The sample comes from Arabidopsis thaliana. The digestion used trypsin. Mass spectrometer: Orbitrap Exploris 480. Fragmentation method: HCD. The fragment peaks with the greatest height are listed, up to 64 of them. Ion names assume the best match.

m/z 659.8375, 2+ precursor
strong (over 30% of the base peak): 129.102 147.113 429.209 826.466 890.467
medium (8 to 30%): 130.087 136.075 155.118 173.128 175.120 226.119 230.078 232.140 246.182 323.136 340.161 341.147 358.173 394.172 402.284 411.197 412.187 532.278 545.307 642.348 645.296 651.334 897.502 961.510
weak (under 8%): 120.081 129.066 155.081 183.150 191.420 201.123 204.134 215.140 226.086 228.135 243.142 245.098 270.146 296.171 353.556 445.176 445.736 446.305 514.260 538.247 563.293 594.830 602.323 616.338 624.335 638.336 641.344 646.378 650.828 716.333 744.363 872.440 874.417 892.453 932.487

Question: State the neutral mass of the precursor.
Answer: That works out to 1317.660 Da: (m/z − 1.00728) × 2.

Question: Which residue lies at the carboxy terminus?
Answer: It is lysine (K).

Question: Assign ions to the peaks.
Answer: y_1-18 at 129.102; y_1-17 at 130.087; y_1 at 147.113; int(SL-28) at 173.128; int(SL) at 201.123; b_2 at 230.078; int(PM[+15.9949]) at 245.098; y_2 at 246.182; b_3-18 at 340.161; b_3-17 at 341.147; b_3 at 358.173; b_4-18 at 411.197; b_4-17 at 412.187; b_4 at 429.209; int(PM[+15.9949]AE) at 445.176; y_8^2 at 445.736; y_4 at 446.305; y_10^2 at 545.307; y_11^2 at 602.323; int(PM[+15.9949]AESL) at 645.296; y_6 at 646.378; precursor-18^2 at 650.828; precursor-17^2 at 651.334; y_8-64 at 826.466; y_8 at 890.467; y_9-64 at 897.502; y_9 at 961.510

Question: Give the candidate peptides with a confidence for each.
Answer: DNKAPM[+15.9949]AESLVK, 0.99

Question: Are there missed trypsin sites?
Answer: Missed after K3; count 1.